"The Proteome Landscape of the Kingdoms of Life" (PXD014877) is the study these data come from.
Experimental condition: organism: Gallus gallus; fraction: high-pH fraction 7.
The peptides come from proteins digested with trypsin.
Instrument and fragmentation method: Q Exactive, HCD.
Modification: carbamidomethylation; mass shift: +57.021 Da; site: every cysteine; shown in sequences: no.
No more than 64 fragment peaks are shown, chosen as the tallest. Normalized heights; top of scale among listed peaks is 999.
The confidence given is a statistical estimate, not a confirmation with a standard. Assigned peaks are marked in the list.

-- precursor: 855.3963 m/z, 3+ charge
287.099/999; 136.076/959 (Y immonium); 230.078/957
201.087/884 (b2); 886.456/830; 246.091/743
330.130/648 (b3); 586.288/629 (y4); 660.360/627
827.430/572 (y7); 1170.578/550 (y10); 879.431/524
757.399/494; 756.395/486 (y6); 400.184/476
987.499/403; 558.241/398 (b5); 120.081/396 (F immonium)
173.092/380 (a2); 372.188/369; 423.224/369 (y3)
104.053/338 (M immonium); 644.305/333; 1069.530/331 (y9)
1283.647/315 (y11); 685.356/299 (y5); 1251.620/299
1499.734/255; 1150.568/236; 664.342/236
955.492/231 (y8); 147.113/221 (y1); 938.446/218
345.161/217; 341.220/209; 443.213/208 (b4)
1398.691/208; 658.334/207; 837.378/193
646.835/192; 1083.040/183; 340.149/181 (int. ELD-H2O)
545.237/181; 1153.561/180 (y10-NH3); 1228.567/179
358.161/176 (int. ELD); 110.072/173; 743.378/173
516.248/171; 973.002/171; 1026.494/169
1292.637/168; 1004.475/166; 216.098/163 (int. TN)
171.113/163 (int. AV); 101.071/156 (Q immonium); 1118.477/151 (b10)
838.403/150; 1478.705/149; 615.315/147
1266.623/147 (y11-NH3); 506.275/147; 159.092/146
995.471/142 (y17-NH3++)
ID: AEELDPTNM[Oxidation]TYITNQAAVYFEK - almost certain, 99%
Modifications: oxidation on M9
Formula: C113H170N26O40S
Error: -4.6 ppm
Bonds covered: 15 of 21
Protein's organism: Gallus gallus
Measured neutral mass: 2563.167 Da
Order not shown by the fragments: A1-E2, P6-T10, F20-E21